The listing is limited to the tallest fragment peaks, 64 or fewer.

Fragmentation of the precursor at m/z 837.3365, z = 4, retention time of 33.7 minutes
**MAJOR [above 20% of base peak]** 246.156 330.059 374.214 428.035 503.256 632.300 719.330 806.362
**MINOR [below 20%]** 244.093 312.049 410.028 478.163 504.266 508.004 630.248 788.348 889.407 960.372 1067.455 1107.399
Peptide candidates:
  NASNDQSGEGM[Oxidation]LGAGTGMDANGNGGNM[Oxidation]SSEEQAR | toss-up
  NASNDQSGEGM[Oxidation]LGAGTGM[Oxidation]DANGNGGNMSSEEQAR | long shot
  NASNDQSGEGMLGAGTGM[Oxidation]DANGNGGNM[Oxidation]SSEEQAR | long shot
Too few site-determining ions to place the modification firmly.
Protein's organism: Klebsiella pneumoniae
Observed mass: 3345.317 Da
Fragment annotation, assuming the first:
DQ internal: 244.09
y2: 246.16
y3: 374.21
y4: 503.26
b6: 630.25
y5: 632.30
y6: 719.33
y7-H2O: 788.35
y7: 806.36
b10: 960.37
y9: 1067.46
b11: 1107.40

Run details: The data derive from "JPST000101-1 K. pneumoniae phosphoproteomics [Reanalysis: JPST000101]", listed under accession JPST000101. The biological source of the sample is Klebsiella pneumoniae. Bacterial proteins digested, phosphopeptides enriched, analysed by LC-MS/MS on a TripleTOF 5600. Sample details: extract: phosphopeptide enrichment. The peptides come from proteins digested with trypsin. For these measurements the instrument was TripleTOF 5600.